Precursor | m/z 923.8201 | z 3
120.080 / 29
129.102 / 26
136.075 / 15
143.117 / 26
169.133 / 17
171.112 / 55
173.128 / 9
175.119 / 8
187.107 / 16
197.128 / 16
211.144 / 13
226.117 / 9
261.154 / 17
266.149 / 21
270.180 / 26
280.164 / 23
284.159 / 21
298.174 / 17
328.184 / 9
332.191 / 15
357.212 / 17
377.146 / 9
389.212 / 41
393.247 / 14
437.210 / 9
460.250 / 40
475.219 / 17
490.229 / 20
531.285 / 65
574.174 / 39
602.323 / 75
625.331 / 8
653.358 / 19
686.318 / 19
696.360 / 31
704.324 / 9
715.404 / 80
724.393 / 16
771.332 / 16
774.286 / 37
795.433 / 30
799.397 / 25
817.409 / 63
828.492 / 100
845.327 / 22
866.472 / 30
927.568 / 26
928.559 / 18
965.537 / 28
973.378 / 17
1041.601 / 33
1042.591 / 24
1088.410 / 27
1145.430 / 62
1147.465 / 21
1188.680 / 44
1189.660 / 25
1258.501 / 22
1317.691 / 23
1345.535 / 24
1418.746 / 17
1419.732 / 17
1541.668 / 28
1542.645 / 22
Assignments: 261.154 = y2 +NK | 332.191 = y3 +A | 389.212 = y4 +G | 460.250 = y5 +A | 531.285 = y6 +A | 266.149 = y6²⁺ | 602.323 = y7 +A | 715.404 = y8 +L | 828.492 = y9 +I | 927.568 = y10 +V | 1041.601 = y11 +N | 1188.680 = y12 +F | 1418.746 = y14 +TE | 171.112 = b2 +AV | 270.180 = b3 +V | 357.212 = b4 +S | 653.358 = b8 | 724.393 = b9 +A | 795.433 = b10 +A | 866.472 = b11 +A | 965.537 = b12 +V | 129.102 = y1-H2O | 143.117 = a2 | 187.107 = internal VS | 226.117 = internal GPA | 490.229 = internal EFNV | 120.080 = immonium F
Best match: AVVSGPAAAAAVEEQTEFNVILAAAGANK
Assignment confidence: high
Modifications: none
Elemental formula: C121H197N33O41
Share of listed intensity explained: 54%
Cleavages seen: 20 of 28
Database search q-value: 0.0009
Source protein: Large ribosomal subunit protein bL12 (rplL, Q9KV31)
Residues: 38-66
Taxon: Vibrio cholerae
Measured neutral mass: 2768.438 Da
Peptide ends: one end was not made by the enzyme

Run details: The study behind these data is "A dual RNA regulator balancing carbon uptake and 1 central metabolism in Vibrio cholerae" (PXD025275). Sampled organism(s): Vibrio cholerae O1 biovar El Tor str. N16961. Experimental condition: material: cell lysate immunoprecipitate; genotype: wild type with SPA-tagged vcdP over-expression plasmid; treatment: anti-FLAG pull-down; medium: LB; time: mid-log phase. The digest was prepared with trypsin. The spectra come from Q Exactive Plus, and fragmentation was by HCD.